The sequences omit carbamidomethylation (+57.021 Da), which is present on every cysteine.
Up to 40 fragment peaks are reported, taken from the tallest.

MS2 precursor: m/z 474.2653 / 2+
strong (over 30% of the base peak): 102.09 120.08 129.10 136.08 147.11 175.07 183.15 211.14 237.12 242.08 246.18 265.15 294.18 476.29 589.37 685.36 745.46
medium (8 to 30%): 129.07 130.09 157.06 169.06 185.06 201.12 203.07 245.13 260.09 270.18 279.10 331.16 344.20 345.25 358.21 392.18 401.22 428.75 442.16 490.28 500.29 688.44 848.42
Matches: {"N[+0.9840]SGVLMVVK": "99%"}
Elemental formula: C41H74N10O13S; Precursor error: +0.3 ppm; Protein's organism: Homo sapiens; Observed mass: 946.516 Da; Residues whose order the peaks leave open: N1-S2
Fragment annotation: 129.10 -> y1-H2O, 130.09 -> y1-NH3, 147.11 -> y1, 175.07 -> a2, 185.06 -> b2-H2O, 203.07 -> b2, 242.08 -> b3-H2O, 246.18 -> y2, 260.09 -> b3, 270.18 -> internal GVL, 344.20 -> internal VLM, 345.25 -> y3, 401.22 -> internal GVLM, 476.29 -> y4, 589.37 -> y5, 688.44 -> y6, 745.46 -> y7

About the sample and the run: organism=Homo sapiens. Conditions of this sample: method: Q Exactive, LC-MS/MS. The proteins underwent trypsin digestion. Spectra were acquired by HCD fragmentation.